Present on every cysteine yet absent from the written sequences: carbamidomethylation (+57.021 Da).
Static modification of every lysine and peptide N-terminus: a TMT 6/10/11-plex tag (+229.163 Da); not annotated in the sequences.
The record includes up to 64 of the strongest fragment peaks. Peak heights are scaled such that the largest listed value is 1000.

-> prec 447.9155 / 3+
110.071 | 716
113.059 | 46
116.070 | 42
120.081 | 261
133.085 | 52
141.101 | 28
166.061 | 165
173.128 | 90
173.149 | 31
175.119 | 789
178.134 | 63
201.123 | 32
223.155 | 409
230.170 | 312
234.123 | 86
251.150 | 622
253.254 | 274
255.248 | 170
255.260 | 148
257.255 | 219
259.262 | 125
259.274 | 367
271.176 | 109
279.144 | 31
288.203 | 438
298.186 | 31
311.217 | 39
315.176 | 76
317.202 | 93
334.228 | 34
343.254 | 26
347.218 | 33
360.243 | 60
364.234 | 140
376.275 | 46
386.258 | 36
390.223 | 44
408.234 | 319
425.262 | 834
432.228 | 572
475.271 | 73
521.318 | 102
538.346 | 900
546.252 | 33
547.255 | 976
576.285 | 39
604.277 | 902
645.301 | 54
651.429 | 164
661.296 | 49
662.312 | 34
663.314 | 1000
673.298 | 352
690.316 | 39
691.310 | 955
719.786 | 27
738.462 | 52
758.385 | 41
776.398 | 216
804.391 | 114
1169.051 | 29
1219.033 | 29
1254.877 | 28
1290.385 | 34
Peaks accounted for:
175.119 y1+
288.203 y2+
425.262 y3+
538.346 y4+
651.429 y5+
738.462 y6+
317.202 b1+
432.228 b2+
547.255 b3+
604.277 b4+
691.310 b5+
804.391 b6+
271.176 y2-NH3+
408.234 y3-NH3+
521.318 y4-NH3+
673.298 b5-H2O+
576.285 a4+
663.314 a5+
776.398 a6+
173.128 internal SI-CO
201.123 internal SI
223.155 internal LH-CO
251.150 internal LH
364.234 internal ILH
110.071 immonium H
230.170 intact tag
ID: SDDGSILHLR
Estimated confidence: 99%
PTMs: only the fixed ones
Molecular formula: C54[13C]4H97N16[15N]O19
Theoretical neutral mass: 1340.7251 Da
Error: -0.3 ppm
Bonds covered: 9 of 9
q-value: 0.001
Protein: Cystatin-A/B (MGAL_10B028728, A0A8B6BUQ4)
Taxon: Mytilus galloprovincialis
Neutral mass: 1340.725 Da
Residues the ladder does not order: none

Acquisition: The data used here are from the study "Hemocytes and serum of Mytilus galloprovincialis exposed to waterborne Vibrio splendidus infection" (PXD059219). The specimen is from Mytilus galloprovincialis. Sample conditions: run type: fraction series; material: hemocytes; tmt mix: 5 control and 5 Vibrio splendidus infected pools; fraction: high pH fraction 3. Proteins were subjected to digestion with trypsin. The spectra were recorded on LTQ Orbitrap Elite.